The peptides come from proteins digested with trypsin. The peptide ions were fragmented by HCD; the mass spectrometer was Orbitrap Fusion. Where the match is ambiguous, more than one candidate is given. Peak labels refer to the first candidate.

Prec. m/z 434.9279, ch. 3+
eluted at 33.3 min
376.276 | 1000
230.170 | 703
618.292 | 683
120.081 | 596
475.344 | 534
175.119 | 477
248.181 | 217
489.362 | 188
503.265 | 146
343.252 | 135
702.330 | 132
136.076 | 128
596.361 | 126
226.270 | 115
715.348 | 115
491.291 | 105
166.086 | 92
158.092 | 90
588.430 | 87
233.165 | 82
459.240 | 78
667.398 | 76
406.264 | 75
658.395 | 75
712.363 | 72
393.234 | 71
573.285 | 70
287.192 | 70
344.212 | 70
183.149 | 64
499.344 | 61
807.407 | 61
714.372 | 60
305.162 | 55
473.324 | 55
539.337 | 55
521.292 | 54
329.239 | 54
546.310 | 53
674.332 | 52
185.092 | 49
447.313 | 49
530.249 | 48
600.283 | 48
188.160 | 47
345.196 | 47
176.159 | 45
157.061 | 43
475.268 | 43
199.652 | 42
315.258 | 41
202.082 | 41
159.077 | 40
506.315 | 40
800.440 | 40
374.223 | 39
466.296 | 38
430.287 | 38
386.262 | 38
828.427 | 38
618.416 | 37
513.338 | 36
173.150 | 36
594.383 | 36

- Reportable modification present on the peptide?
  Yes, it is modified: a TMT 6/10/11-plex tag on the N-terminus and a TMT 6/10/11-plex tag on K8.

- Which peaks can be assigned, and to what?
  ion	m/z
y1	376.276
y2	475.344
y3	588.430
b2	374.223
b3	503.265
b4	618.292
b5	715.348
b6	828.427
b4-H2O	600.283
a3	475.268
cleaved tag	230.170

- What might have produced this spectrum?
  (tmt)-SGEDPLVK(tmt)
Posterior probability: 0.98

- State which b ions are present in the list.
  b2, b3, b4, b5 and b6.

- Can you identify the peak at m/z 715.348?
  The peak at m/z 715.348 comes from b5, that is, the first 5 residues (SGEDP), charge 1+.